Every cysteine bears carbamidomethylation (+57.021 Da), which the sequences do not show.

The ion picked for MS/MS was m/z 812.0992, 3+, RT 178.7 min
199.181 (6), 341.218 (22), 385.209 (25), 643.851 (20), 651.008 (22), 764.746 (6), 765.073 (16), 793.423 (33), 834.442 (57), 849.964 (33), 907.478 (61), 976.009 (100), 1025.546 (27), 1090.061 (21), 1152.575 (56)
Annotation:
y12++ 643.851
y15++ 793.423
y16++ 849.964
y18++ 976.009
y19++ 1025.546
y20++ 1090.061
b4+ 385.209
b18++ 907.478
b16-H2O++ 834.442
Peptide call: AAIEVHDIGLEPVRNAAGELGFR (very likely)
Modifications: none
Mass error: -0.3 ppm
Bond coverage: 7 of 22
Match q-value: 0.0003
Source protein: Sulphite reductase hemoprotein, beta subunit (cysI, Q88KB9)
Location: 178-200
Measured neutral mass: 2433.276 Da

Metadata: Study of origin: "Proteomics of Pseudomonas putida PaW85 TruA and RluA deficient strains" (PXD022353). Origin (species): Pseudomonas putida KT2440. Proteins were subjected to digestion with trypsin. Source instrument: LTQ Orbitrap XL.